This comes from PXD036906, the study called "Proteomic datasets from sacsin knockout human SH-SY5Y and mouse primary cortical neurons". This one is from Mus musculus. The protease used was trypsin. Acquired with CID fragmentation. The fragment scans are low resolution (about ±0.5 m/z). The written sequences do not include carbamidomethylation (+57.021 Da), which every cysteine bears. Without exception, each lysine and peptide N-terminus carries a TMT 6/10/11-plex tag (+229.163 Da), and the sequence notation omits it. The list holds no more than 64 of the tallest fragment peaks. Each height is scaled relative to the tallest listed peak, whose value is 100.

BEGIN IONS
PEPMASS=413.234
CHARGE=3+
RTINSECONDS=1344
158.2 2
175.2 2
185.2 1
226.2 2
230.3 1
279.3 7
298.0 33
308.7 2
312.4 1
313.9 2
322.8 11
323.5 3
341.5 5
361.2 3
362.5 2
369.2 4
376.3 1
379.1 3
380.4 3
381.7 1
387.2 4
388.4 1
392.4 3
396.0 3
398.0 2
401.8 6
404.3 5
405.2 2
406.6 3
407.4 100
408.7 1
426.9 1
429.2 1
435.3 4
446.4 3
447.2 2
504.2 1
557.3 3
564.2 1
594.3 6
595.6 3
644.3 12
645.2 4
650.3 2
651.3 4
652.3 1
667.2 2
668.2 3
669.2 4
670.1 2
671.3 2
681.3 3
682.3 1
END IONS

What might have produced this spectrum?
1. QAQSPQPPR (highly likely, 85%)

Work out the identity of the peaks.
{"175.2": "y1+", "369.2": "y3+", "594.3": "y5+", "298.0": "y5++", "681.3": "y6+", "557.3": "b3+", "644.3": "b4+", "322.8": "b4++", "435.3": "b6++", "407.4": "precursor-H2O+++", "645.2": "b4+ isotope", "682.3": "y6+ isotope"}

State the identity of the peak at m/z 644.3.
It is b4+ at m/z 644.3: the first 4 residues (QAQS), charge 1+.

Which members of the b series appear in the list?
b3, b4 and b6.